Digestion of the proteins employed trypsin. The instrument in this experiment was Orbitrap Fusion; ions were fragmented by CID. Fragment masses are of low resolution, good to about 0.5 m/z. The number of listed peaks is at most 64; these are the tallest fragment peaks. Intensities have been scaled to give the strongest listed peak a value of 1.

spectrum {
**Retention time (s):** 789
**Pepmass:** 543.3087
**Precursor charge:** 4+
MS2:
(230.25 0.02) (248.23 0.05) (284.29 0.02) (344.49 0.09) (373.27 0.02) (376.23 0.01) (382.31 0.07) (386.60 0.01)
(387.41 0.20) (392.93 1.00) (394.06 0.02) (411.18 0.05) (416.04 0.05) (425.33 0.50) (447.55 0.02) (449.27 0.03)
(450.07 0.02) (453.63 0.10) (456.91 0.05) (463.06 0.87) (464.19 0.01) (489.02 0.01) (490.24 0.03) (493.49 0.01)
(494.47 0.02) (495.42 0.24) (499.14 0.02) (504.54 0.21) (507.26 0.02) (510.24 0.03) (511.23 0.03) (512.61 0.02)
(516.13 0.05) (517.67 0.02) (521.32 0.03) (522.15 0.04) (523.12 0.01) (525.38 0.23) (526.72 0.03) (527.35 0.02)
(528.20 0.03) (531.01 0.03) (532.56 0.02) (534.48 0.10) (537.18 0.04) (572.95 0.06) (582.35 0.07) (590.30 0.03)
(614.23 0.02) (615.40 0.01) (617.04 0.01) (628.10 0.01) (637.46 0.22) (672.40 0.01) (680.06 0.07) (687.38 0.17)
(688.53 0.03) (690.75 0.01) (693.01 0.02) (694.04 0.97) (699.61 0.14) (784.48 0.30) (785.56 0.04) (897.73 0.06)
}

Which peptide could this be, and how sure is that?
[TMT6plex]-K[TMT6plex]GEPHHELPPGSTK[Acetyl]R (prob. 0.99)

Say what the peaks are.
344.49 = y6^2+, 387.41 = b3^2+, 392.93 = y7^2+, 425.33 = b7^3+, 449.27 = y8^2+, 463.06 = b8^3+, 495.42 = b9^3+ or b5-H2O^2+, 504.54 = b5^2+, 582.35 = y10^2+, 590.30 = y5, 637.46 = b7^2+, 687.38 = y6, 688.53 = y6 13C, 694.04 = b8^2+, 699.61 = y12^2+, 784.48 = y7, 785.56 = y7 13C, 897.73 = y8